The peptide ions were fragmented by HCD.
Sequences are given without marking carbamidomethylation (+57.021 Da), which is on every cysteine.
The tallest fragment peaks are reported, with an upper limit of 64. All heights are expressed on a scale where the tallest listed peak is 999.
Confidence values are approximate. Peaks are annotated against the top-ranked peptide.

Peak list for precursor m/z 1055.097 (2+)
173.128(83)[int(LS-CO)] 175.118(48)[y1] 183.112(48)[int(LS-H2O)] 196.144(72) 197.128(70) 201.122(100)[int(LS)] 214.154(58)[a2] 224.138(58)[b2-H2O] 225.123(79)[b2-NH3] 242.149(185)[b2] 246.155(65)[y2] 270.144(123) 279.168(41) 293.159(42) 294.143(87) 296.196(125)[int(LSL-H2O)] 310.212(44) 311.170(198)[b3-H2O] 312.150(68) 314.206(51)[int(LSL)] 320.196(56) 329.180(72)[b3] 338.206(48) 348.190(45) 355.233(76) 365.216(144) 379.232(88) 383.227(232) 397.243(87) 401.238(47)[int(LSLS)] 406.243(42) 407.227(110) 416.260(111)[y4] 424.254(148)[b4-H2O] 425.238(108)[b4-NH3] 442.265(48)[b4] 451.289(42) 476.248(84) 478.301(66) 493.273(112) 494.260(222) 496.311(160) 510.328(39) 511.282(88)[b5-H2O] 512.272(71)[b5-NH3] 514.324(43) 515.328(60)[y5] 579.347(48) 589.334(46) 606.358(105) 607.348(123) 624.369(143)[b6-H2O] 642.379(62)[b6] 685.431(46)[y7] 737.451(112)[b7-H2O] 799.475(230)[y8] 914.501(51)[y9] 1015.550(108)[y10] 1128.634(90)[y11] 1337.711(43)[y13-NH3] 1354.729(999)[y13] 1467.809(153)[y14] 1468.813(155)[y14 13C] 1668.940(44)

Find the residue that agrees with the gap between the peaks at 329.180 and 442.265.
Taking the difference yields 113.085, in agreement with leucine or isoleucine (L/I), residue mass 113.084.

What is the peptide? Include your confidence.
QLSLSLLPELTDNGLVAVAR - almost certain

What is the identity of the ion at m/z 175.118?
Assignment for m/z 175.118: y1, i.e. the last residue (R), charge 1+.

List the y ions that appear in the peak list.
y1, y2, y4, y5, y7, y8, y9, y10, y11, y13 and y14.